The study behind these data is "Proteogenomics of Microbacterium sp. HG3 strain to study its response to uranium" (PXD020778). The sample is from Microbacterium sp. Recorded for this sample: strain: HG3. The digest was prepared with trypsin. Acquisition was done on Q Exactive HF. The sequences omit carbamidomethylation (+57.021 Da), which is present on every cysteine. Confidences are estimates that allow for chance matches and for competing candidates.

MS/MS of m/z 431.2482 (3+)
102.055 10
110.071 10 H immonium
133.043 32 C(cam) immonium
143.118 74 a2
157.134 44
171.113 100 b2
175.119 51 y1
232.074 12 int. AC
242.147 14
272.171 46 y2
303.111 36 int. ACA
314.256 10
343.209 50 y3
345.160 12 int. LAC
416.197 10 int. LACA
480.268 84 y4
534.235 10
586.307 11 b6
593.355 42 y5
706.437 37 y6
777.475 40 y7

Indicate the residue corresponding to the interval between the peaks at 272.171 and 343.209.
Observed difference: 71.038. Matching residue: alanine (A). Residue mass: 71.037.

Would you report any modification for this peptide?
No modification to report.

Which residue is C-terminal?
Arginine, R.

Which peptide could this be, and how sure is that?
IGLACALIHAPR, high, 99%

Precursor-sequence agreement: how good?
The theoretical value, m/z 431.2483, yields a relative error of -0.2 ppm.

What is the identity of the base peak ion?
m/z 171.113 is b2: the first 2 residues (IG), charge 1+.

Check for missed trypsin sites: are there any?
None.